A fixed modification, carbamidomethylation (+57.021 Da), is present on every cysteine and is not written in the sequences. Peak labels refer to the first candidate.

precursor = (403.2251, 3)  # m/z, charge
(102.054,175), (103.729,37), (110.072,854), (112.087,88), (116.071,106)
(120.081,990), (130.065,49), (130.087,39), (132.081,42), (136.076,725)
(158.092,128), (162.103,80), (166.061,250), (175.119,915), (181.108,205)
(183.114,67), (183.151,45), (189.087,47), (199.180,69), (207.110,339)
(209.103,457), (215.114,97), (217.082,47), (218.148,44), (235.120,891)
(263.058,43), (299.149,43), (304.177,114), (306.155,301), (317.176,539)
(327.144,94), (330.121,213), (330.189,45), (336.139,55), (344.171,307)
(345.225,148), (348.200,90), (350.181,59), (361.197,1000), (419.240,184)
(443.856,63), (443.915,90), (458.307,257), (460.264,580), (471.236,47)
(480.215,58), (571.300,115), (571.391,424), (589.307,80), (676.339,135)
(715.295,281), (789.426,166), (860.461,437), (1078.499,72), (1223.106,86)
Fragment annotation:
175.12  y1
361.20  y2
460.26  y3
589.31  y4
676.34  y5
789.43  y6
860.46  y7
348.20  b3
419.24  b4
158.09  y1-NH3
344.17  y2-NH3
571.30  y4-H2O
330.19  b3-H2O
183.15  a2
306.16  internal-PHA
102.05  Imm-E
110.07  Imm-H
112.09  Imm-R-NH3
Best hit: LPHALSEVWR, very high
Formula: C56H86N16O14; Calculated monoisotopic mass: 1206.6509 Da; Matched intensity: 44%; Precursor neutral mass: 1206.653 Da; Stretches of unproven order: L1-H3

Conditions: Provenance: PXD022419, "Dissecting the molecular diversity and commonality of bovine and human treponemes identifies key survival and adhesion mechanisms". Sample details: material: cell pellet. Digested with trypsin. MS instrument: Q Exactive.